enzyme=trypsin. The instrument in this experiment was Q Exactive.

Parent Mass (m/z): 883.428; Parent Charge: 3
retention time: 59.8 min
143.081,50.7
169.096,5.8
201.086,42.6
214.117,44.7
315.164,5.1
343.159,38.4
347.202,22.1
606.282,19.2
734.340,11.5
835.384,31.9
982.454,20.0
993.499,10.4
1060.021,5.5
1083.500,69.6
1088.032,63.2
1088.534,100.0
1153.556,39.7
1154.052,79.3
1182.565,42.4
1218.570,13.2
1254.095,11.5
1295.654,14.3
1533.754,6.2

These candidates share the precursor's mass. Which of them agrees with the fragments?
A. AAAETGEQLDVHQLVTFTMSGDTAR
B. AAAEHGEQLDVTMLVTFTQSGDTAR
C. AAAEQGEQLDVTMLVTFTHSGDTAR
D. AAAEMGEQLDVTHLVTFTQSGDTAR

The peptide is AAAEMGEQLDVTHLVTFTQSGDTAR (D). Matched ions (b and y): 6 for A, 12 for B, 6 for C and 14 for D.

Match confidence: very strong
Annotation: 143.081 (b(2)+), 201.086 (internal AE), 214.117 (b(3)+), 315.164 (a(4)+), 343.159 (b(4)+), 347.202 (y(3)+), 606.282 (y(6)+), 734.340 (y(7)+), 835.384 (y(8)+), 982.454 (y(9)+), 1083.500 (y(10)+), 1088.032 (y(20)++), 1088.534 (y(20)++ M+1), 1153.556 (y(21)++), 1154.052 (y(21)++ M+1), 1182.565 (y(11)+), 1295.654 (y(12)+), 1533.754 (y(14)+)